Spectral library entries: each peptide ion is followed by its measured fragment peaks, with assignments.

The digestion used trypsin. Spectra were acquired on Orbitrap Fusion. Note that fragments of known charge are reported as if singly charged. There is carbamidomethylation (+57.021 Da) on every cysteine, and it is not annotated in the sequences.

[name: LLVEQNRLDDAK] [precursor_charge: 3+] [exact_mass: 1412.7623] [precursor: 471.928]
Ion m/z,intensity,annotation
101.070,115,immonium Q
102.055,136,immonium E
110.071,230,
115.021,136,
120.081,294,
127.050,69,
129.102,999,y1-H2O
130.086,326,y1-NH3
133.651,47,
136.076,657,
143.118,151,
144.076,65,
147.112,435,y1
157.132,73,
158.993,53,
159.092,51,
160.042,418,
169.031,46,
169.134,43,
170.060,61,
172.071,65,
175.119,392,
176.020,815,
178.053,483,
185.128,53,
185.165,84,
194.030,95,
199.180,551,a2
200.139,53,y2-H2O
201.123,318,y2-NH3
203.120,56,
210.024,88,
213.159,52,
215.139,45,
218.149,488,y2
221.425,126,
221.447,54,
223.108,88,
227.175,182,b2
229.119,117,
242.980,136,
244.164,63,
249.158,46,
255.145,175,
262.056,118,
278.052,73,
290.112,45,
291.995,411,
297.992,48,
304.606,45,
333.174,59,y3
425.264,84,
425.991,43,
526.819,48,
544.767,56,y9++
608.334,194,
621.387,160,
635.316,49,
650.850,61,y11++
855.423,58,
871.399,125,
970.452,321,
1187.597,254,y10
1394.756,55,
ID confidence: 99%

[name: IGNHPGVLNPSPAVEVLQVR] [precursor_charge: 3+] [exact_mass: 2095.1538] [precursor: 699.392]
Ion m/z,intensity,annotation
101.071,83,immonium Q
105.066,36,
110.071,75,immonium H
115.086,71,
120.081,93,
129.102,76,int GV-CO
130.065,130,
132.080,92,
133.086,182,
135.091,42,
136.076,69,
140.071,25,
141.102,88,int PA-CO
157.097,120,int GV
159.091,589,
159.112,37,
169.097,175,int PA
170.059,45,
171.112,25,b2
171.149,44,
175.119,93,y1
177.112,27,
185.092,88,int PS
185.165,178,int VL-CO
187.086,67,
187.106,24,
202.082,44,
210.025,71,
212.103,46,int NP
213.160,77,int VL
216.098,40,
228.134,74,int LN
240.100,25,
244.164,55,
268.165,39,int PAV
286.152,36,
314.171,36,
331.022,25,
397.208,52,int PAVE
402.245,61,y3
422.214,62,b4
447.253,37,
452.238,31,
468.258,26,
499.182,25,
500.271,26,b10++
515.325,74,y4
614.393,95,y5
675.350,86,b7
690.352,25,
743.441,294,y6
777.384,73,
788.440,61,b8
789.416,29,
798.370,28,
842.510,71,y7
843.509,72,y7 iso1
874.471,26,
885.446,26,b9-NH3
902.481,468,b9
913.535,95,y8
1010.598,999,y9
1069.540,55,b11-NH3
1086.561,73,b11
ID confidence: 99%

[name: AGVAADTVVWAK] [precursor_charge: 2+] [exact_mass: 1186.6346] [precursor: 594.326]
Ion m/z,intensity,annotation
115.087,128,int AA-CO
129.066,118,b2
129.102,287,y1-H2O
130.087,79,y1-NH3
136.076,77,
143.082,127,int AA
143.118,107,int VA-CO
147.113,197,y1
155.081,59,
156.077,65,
157.097,78,int GV
159.092,112,immonium W
169.097,76,
171.113,206,int VA
173.128,818,
178.053,99,
183.113,317,
200.140,125,a3
201.124,469,y2-NH3
210.026,130,
218.150,219,y2
221.331,86,
222.085,49,
228.134,999,b3
233.130,66,
239.097,111,
240.095,49,
254.150,121,
270.144,484,
271.177,183,a4
285.010,141,
286.009,200,
288.156,250,
298.140,65,int DTV-H2O
299.062,164,
299.172,170,b4
316.148,68,int DTV
325.188,87,
342.213,66,a5
355.070,342,
356.069,602,
370.208,49,b5
394.219,114,
404.230,750,y3
415.218,124,int DTVV
440.215,59,
458.222,71,
468.246,62,
486.258,98,
503.300,373,y4
520.275,94,
529.310,80,
557.294,106,
602.370,83,y5
619.340,140,
672.330,64,
703.412,207,y6
743.370,79,
787.429,678,
812.436,103,
818.442,391,y7
889.477,638,y8
960.513,748,y9
987.545,201,
ID confidence: 99%